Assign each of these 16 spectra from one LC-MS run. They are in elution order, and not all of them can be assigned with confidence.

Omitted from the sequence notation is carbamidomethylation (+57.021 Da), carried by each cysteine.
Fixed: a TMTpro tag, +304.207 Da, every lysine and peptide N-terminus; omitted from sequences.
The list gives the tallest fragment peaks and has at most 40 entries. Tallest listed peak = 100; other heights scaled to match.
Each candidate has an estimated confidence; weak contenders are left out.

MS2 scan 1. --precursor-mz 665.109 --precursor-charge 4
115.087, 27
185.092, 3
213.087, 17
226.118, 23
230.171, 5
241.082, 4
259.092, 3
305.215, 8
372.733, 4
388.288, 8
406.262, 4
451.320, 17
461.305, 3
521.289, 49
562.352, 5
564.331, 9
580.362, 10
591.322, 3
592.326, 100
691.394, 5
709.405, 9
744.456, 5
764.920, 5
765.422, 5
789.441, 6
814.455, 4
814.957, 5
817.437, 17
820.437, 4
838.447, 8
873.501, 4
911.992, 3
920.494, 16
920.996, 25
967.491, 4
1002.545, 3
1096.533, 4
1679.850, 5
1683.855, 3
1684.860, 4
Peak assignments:
451.320 → y1+ +K
580.362 → y2+ +E
709.405 → y3+ +E
838.447 → y4+ +E
967.491 → y5+ +E
1096.533 → y6+ +E
764.920 → y7++ +K
814.455 → y8++ +V
920.494 → y10++ +PD
406.262 → b1+ +T
521.289 → b2+ +D
592.326 → b3+ +A
817.437 → b5+ +PQ
562.352 → y2-H2O+
691.394 → y3-H2O+
820.437 → y4-H2O+
564.331 → a3+
789.441 → a5+
185.092 → internal-PD-CO
213.087 → internal-PD
226.118 → internal-PQ
241.082 → internal-EE-H2O
259.092 → internal-EE
744.456 → internal-PDVK
873.501 → internal-PDVKE
1002.545 → internal-PDVKEE
305.215 → tag ion
765.422 → y7++ iso1
814.957 → y8++ iso1
920.996 → y10++ iso1
Call: TDAPQPDVKEEEEEK with an M+1 precursor
Probability: 0.99
Molecular formula: C96[13C]21H189N21[15N]6O41
Share of listed intensity explained: 86%
Order not fixed by the main ion series: P4-Q5, P6-D7

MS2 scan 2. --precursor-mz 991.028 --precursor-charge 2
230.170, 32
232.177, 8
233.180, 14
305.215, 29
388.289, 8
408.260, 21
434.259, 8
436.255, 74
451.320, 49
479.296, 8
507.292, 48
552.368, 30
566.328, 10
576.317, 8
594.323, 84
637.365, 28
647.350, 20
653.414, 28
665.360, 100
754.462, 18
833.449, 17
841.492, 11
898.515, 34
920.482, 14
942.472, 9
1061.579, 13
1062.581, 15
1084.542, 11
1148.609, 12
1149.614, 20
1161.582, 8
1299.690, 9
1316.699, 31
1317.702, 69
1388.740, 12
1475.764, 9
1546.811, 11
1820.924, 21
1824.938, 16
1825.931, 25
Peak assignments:
451.320 → y1+ +K
552.368 → y2+ +T
653.414 → y3+ +T
754.462 → y4+ +T
841.492 → y5+ +S
898.515 → y6+ +G
1061.579 → y7+ +Y
1148.609 → y8+ +S
1316.699 → y10+ +PA
436.255 → b1+ +M
507.292 → b2+ +A
594.323 → b3+ +S
665.360 → b4+ +A
833.449 → b6+ +PA
920.482 → b7+ +S
576.317 → b3-H2O+
647.350 → b4-H2O+
408.260 → a1+
479.296 → a2+
566.328 → a3+
637.365 → a4+
305.215 → tag ion
1062.581 → y7+ iso1
Call: MASAPASYGSTTTK
Probability: 0.99
Molecular formula: C73[13C]14H143N17[15N]4O28S
Share of listed intensity explained: 71%
Order not fixed by the main ion series: P5-A6

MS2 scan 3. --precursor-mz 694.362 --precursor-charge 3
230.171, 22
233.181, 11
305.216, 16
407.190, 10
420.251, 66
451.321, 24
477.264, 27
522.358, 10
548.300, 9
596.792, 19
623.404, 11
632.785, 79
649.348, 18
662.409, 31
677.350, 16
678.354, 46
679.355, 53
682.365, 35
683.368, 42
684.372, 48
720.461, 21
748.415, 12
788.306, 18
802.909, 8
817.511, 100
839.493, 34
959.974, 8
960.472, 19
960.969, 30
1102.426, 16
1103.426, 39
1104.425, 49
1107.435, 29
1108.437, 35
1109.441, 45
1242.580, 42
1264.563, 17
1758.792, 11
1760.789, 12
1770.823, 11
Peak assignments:
451.321 → y1+ +K
522.358 → y2+ +A
623.404 → y3+ +T
720.461 → y4+ +P
817.511 → y5+ +P
802.909 → y12++
477.264 → b2+ +GD
548.300 → b3+ +A
649.348 → b4+ +T
748.415 → b5+ +V
1264.563 → b9+
305.216 → tag ion
Call: GDATVSYEDPPTAK with a sodium ion in place of a proton (+21.982 Da) (unlocalised)
Probability: 0.90

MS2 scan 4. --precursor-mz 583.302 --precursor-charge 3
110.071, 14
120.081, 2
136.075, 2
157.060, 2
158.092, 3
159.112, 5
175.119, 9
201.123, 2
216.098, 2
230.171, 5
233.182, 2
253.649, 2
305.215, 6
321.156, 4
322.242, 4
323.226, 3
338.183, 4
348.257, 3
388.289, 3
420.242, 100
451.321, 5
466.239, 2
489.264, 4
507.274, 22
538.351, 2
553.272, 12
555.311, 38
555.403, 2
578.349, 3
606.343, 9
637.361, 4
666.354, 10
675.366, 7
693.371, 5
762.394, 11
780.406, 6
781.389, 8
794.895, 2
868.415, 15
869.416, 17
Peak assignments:
175.119 → y1+ +R
338.183 → y2+ +Y
466.239 → y3+ +Q
553.272 → y4+ +S
666.354 → y5+ +I
781.389 → y6+ +D
868.415 → y7+ +S
420.242 → b1+ +D
507.274 → b2+ +S
606.343 → b3+ +V
693.371 → b4+ +S
780.406 → b5+ +S
158.092 → y1-NH3+
321.156 → y2-NH3+
489.264 → b2-H2O+
675.366 → b4-H2O+
762.394 → b5-H2O+
578.349 → a3+
201.123 → internal-IS
216.098 → internal-SQ
136.075 → imm(Y)
305.215 → tag ion
869.416 → y7+ iso1
Call: DSVSSVSDISQYR with an M+1 precursor
Probability: 0.99
Molecular formula: C67[13C]7H120N18[15N]2O28
Share of listed intensity explained: 73%
Order not fixed by the main ion series: none

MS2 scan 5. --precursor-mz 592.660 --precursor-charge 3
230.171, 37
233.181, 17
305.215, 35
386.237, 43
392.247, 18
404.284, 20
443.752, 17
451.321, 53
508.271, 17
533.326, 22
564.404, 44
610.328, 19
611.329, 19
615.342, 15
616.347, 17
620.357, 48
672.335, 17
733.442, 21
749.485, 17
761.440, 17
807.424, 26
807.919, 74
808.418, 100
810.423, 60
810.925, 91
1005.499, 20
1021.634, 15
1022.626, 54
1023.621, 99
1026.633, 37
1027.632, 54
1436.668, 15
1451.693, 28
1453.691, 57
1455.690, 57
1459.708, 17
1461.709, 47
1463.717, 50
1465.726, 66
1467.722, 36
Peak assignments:
451.321 → y1+ +K
564.404 → y2+ +L
749.485 → y4+ +GQ
443.752 → y5++ +D[Cation:Na]
508.271 → y6++ +E
404.284 → b1+ +V
533.326 → b2+ +E
761.440 → b4+ +VE
733.442 → a4+
305.215 → tag ion
Call: VEVEEDGQLK and a sodium ion in place of a proton (+21.982 Da), position not fixed by the fragments
Probability: 0.40

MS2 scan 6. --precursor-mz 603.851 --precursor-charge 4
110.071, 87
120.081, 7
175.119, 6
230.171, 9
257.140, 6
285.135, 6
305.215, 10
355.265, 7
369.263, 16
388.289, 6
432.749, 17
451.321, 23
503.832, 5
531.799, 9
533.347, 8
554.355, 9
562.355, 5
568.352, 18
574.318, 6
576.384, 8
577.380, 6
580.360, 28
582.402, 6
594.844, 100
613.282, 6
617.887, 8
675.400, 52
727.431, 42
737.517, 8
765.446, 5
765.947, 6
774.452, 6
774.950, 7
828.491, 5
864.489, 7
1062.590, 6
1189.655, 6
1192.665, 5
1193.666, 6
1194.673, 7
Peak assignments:
451.321 → y1+ +K
580.360 → y2+ +E
727.431 → y3+ +F
864.489 → y4+ +H
432.749 → y4++
1062.590 → y6+ +PT
531.799 → y6++
737.517 → b1+ +K
369.263 → b1++
503.832 → b4++ +PAT
568.352 → b5++ +E
617.887 → b6++ +V
675.400 → b7++ +D
774.452 → b9++ +PT
562.355 → y2-H2O+
765.446 → b9-H2O++
257.140 → internal-HF-CO
285.135 → internal-HF
613.282 → internal-PATEVD
110.071 → imm(H)
120.081 → imm(F)
305.215 → tag ion
765.947 → b9-H2O++ iso1
774.950 → b9++ iso1
Call: KPATEVDPTHFEK with an M+1 precursor
Probability: 0.99
Molecular formula: C91[13C]21H178N20[15N]6O31
Share of listed intensity explained: 66%
Order not fixed by the main ion series: P2-T4, P8-T9

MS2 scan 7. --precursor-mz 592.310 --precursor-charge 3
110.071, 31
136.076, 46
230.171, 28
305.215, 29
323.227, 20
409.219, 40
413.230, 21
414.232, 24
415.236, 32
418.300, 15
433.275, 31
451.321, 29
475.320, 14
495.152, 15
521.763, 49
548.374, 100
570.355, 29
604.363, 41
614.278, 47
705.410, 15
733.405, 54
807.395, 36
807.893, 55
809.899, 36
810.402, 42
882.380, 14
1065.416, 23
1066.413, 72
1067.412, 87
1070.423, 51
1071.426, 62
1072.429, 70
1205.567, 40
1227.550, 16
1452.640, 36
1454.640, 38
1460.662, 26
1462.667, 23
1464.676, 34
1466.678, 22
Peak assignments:
451.321 → y1+ +K
548.374 → y2+ +P
521.763 → y6++
475.320 → b2+ +GL
604.363 → b3+ +E
733.405 → b4+ +E
1227.550 → b8+
705.410 → a4+
495.152 → internal-PEMD[Cation:Na]
305.215 → tag ion
Call: GLEEPEMDPK and a sodium ion in place of a proton (+21.982 Da), position not fixed by the fragments
Probability: 0.90

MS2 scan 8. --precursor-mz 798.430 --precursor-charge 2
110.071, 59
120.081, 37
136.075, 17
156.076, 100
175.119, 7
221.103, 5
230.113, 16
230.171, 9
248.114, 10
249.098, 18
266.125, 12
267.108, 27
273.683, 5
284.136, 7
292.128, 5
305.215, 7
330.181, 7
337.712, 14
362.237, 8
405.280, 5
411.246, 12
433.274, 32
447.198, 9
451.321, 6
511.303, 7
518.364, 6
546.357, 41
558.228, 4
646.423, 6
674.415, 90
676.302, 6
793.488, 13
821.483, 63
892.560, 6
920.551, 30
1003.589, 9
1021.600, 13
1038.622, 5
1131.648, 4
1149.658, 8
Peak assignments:
156.076 → y1+ +H
284.136 → y2+ +Q
447.198 → y3+ +Y
676.302 → y5+ +TQ
362.237 → b1+ +G
433.274 → b2+ +A
546.357 → b3+ +I
674.415 → b4+ +Q
821.483 → b5+ +F
920.551 → b6+ +V
1021.600 → b7+ +T
1149.658 → b8+ +Q
266.125 → y2-H2O+
267.108 → y2-NH3+
558.228 → y4-NH3+
1003.589 → b7-H2O+
1131.648 → b8-H2O+
405.280 → a2+
518.364 → a3+
646.423 → a4+
793.488 → a5+
892.560 → a6+
230.113 → internal-TQ
292.128 → internal-QY
110.071 → imm(H)
120.081 → imm(F)
136.075 → imm(Y)
305.215 → tag ion
Call: GAIQFVTQYQH
Probability: 0.99
Molecular formula: C67[13C]7H111N17[15N]2O20
Share of listed intensity explained: 86%
Order not fixed by the main ion series: none

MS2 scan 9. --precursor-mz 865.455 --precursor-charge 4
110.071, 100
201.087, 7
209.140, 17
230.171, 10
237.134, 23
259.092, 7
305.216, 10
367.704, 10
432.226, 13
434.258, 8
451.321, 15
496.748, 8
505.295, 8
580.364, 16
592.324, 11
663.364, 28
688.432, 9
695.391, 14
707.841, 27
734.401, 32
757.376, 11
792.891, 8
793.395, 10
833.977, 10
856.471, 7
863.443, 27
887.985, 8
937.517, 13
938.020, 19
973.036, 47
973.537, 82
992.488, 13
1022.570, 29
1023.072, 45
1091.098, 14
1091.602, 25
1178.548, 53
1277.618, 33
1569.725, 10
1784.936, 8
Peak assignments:
451.321 → y1+ +K
580.364 → y2+ +E
695.391 → y3+ +D
887.985 → y14++
937.517 → y15++ +V
973.036 → y16++ +A
1022.570 → y17++ +V
1091.098 → y18++ +H
434.258 → b1+ +E
505.295 → b2+ +A
592.324 → b3+ +S
663.364 → b4+ +A
734.401 → b5+ +A
863.443 → b6+ +E
992.488 → b7+ +E
1178.548 → b9+ +AD
1277.618 → b10+ +V
707.841 → b11++ +H
757.376 → b12++ +V
792.891 → b13++ +A
793.395 → y4-NH3+
201.087 → internal-AE
209.140 → internal-VH-CO
237.134 → internal-VH
259.092 → internal-EE
110.071 → imm(H)
305.216 → tag ion
938.020 → y15++ iso1
973.537 → y16++ iso1
1023.072 → y17++ iso1
1091.602 → y18++ iso1
Call: EASAAEEADVHVAVVVRPGNAGLTDDEK with an M+1 precursor
Probability: 0.90
Molecular formula: C135[13C]14H243N37[15N]4O52
Share of listed intensity explained: 90%
Order not fixed by the main ion series: A8-D9, V15-D25

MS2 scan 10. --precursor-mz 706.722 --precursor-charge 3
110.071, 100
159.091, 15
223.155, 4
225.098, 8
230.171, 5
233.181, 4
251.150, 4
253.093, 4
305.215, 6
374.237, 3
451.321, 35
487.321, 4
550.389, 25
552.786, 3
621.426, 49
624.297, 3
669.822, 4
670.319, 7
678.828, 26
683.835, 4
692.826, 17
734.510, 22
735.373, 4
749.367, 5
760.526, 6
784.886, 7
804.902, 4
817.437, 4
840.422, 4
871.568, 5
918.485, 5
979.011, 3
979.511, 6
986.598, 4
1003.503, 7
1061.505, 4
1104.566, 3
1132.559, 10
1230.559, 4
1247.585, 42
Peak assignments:
451.321 → y1+ +K
550.389 → y2+ +V
621.426 → y3+ +A
734.510 → y4+ +L
871.568 → y5+ +H
986.598 → y6+ +D
374.237 → b1+ +S[Dehydrated]
487.321 → b2+ +L
817.437 → b5+ +TND
1132.559 → b7+ +WE
1247.585 → b8+ +D
692.826 → b9++ +H
749.367 → b10++ +L
784.886 → b11++ +A
1230.559 → b8-NH3+
1104.566 → a7+
223.155 → internal-HL-CO
225.098 → internal-DH-CO
251.150 → internal-HL
253.093 → internal-DH
110.071 → imm(H)
159.091 → imm(W)
305.215 → tag ion
Call: S[Dehydrated]LTNDWEDHLAVK
Probability: 0.70
Not ruled out: SLT[Dehydrated]NDWEDHLAVK [0.15]; SLTND[Dehydrated]WEDHLAVK [0.05]
Same sequence; the site is what is uncertain.

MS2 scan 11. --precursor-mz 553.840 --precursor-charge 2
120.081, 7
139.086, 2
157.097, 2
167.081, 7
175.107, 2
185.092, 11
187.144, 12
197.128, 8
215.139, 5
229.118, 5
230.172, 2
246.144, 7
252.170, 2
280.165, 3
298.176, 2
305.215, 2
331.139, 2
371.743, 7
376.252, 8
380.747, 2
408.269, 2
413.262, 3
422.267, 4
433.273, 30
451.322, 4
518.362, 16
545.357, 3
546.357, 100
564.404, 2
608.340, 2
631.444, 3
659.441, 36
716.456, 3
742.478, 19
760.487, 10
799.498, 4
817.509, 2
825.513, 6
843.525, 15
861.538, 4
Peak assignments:
246.144 → y2+ +LN
376.252 → b1+ +A
433.273 → b2+ +G
546.357 → b3+ +I
659.441 → b4+ +L
760.487 → b5+ +T
861.538 → b6+ +T
229.118 → y2-NH3+
742.478 → b5-H2O+
843.525 → b6-H2O+
518.362 → a3+
631.444 → a4+
187.144 → internal-LT-CO
197.128 → internal-LT-H2O
215.139 → internal-LT
305.215 → tag ion
Call: AGILTTLN
Probability: 0.99
Molecular formula: C43[13C]7H88N10[15N]2O15
Share of listed intensity explained: 76%
Order not fixed by the main ion series: L7-N8

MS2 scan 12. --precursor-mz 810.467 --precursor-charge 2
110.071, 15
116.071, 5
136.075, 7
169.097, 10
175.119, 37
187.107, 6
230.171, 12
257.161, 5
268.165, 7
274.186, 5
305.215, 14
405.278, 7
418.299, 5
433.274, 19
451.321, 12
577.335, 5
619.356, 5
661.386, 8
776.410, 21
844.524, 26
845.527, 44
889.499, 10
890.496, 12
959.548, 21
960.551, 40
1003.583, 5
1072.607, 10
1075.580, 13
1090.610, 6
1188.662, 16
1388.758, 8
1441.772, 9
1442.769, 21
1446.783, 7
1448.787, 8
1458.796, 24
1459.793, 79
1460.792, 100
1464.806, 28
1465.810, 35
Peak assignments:
175.119 → y1+ +R
274.186 → y2+ +V
844.524 → y8+
959.548 → y9+ +D
433.274 → b1+ +Q
661.386 → b3+ +ID
776.410 → b4+ +D
889.499 → b5+ +I
1188.662 → b8+ +LSV
257.161 → y2-NH3+
405.278 → a1+
305.215 → tag ion
Call: QIDDILSVASVR
Probability: 0.99
Molecular formula: C64[13C]7H123N17[15N]2O23
Share of listed intensity explained: 26%
Order not fixed by the main ion series: I2-D3, L6-V8, A9-S10

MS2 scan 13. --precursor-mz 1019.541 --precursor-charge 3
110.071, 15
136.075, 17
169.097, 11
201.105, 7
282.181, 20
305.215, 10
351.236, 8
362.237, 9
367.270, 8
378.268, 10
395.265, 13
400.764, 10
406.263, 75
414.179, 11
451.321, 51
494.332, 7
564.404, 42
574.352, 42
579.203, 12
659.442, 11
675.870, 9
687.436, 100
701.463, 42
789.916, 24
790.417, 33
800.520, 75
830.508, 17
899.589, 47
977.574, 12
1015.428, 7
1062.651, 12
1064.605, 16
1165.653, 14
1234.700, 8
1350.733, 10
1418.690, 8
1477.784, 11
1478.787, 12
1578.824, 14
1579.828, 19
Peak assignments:
451.321 → y1+ +K
564.404 → y2+ +L
701.463 → y3+ +H
351.236 → y3++
830.508 → y4+ +E
977.574 → y5+ +F
1064.605 → y6+ +S
1165.653 → y7+ +T
1350.733 → y9+ +GQ
675.870 → y9++
1578.824 → y11+ +PM
789.916 → y11++
406.263 → b1+ +T
574.352 → b3+ +PA
687.436 → b4+ +L
800.520 → b5+ +I
899.589 → b6+ +V
1062.651 → b7+ +Y
1234.700 → b9+ +GD
1477.784 → b11+ +QD
378.268 → a1+
659.442 → a4+
169.097 → internal-PA
282.181 → internal-PAL
395.265 → internal-PALI
414.179 → internal-FEH
494.332 → internal-PALIV
110.071 → imm(H)
136.075 → imm(Y)
305.215 → tag ion
790.417 → y11++ iso1
1478.787 → b11+ iso1
1579.828 → y11+ iso1
Call: TPALIVYGDQDPMGQTSFEHLK with an M+1 precursor
Probability: 0.99
Molecular formula: C125[13C]14H217N29[15N]4O41S
Share of listed intensity explained: 93%
Order not fixed by the main ion series: P2-A3, G8-D9, Q10-D11, P12-M13, G14-Q15

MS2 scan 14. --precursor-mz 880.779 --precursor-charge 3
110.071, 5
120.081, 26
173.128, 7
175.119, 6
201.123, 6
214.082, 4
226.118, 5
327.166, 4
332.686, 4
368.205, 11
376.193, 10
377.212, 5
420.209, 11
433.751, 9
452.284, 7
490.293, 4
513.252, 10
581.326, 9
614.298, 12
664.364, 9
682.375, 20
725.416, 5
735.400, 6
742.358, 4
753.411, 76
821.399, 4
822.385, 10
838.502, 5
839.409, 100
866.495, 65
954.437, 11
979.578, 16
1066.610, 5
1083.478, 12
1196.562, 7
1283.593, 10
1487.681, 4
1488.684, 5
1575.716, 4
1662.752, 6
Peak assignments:
175.119 → y1+ +R
376.193 → y3+ +SN
513.252 → y4+ +H
614.298 → y5+ +T
742.358 → y6+ +Q
839.409 → y7+ +P
420.209 → y7++
954.437 → y8+ +D
1083.478 → y9+ +E
1196.562 → y10+ +L
1283.593 → y11+ +S
1487.681 → y13+ +GF
452.284 → b1+ +F
581.326 → b2+ +E
682.375 → b3+ +T
753.411 → b4+ +A
866.495 → b5+ +L
979.578 → b6+ +L
1066.610 → b7+ +S
821.399 → y7-H2O+
822.385 → y7-NH3+
664.364 → b3-H2O+
735.400 → b4-H2O+
725.416 → a4+
838.502 → a5+
173.128 → internal-LS-CO
201.123 → internal-LS
226.118 → internal-PQ
327.166 → internal-PQT
110.071 → imm(H)
120.081 → imm(F)
1488.684 → y13+ iso1
Call: FETALLSSGFSLEDPQTHSNR
Probability: 0.99
Molecular formula: C109[13C]7H179N29[15N]2O39
Share of listed intensity explained: 91%
Order not fixed by the main ion series: G9-F10, S19-N20

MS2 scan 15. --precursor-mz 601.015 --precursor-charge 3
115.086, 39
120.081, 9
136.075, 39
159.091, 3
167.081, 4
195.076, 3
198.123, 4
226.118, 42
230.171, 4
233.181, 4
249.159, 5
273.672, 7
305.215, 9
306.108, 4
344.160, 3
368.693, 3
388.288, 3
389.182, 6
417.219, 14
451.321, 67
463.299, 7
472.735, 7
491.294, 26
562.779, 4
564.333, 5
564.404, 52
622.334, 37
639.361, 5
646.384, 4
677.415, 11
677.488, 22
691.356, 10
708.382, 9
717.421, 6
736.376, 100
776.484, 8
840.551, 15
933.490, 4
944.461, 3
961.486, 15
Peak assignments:
451.321 → y1+ +K
564.404 → y2+ +I
677.488 → y3+ +L
840.551 → y4+ +Y
491.294 → b1+ +W
622.334 → b2+ +M
736.376 → b3+ +N
961.486 → b5+ +PQ
944.461 → b5-NH3+
463.299 → a1+
708.382 → a3+
933.490 → a5+
198.123 → internal-PQ-CO
226.118 → internal-PQ
389.182 → internal-PQY
136.075 → imm(Y)
159.091 → imm(W)
305.215 → tag ion
Call: WMNPQYLIK
Probability: 0.99
Molecular formula: C73[13C]14H135N15[15N]4O19S
Share of listed intensity explained: 74%
Order not fixed by the main ion series: P4-Q5

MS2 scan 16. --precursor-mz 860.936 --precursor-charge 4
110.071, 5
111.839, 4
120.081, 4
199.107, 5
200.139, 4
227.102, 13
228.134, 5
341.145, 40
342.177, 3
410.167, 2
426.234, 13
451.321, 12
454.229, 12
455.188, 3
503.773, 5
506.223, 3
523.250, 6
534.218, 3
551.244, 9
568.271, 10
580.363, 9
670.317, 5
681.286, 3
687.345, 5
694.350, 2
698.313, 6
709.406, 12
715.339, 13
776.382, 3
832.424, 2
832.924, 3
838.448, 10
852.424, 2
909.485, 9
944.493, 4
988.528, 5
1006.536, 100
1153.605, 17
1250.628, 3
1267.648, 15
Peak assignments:
944.493 → y8+
776.382 → y19+++
1250.628 → b8+
694.350 → b9++ +H
832.424 → b11++ +YL
110.071 → imm(H)
120.081 → imm(F)
832.924 → b11++ iso1
Call: TYTETVNHHYLLFQDTDLGSFHDLLR with an M+1 precursor
Probability: 0.60

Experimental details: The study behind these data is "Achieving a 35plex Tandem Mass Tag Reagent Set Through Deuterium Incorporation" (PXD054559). Species of origin: Homo sapiens. Experimental condition: material: cells. Protease used: trypsin. How were the ions fragmented? By HCD.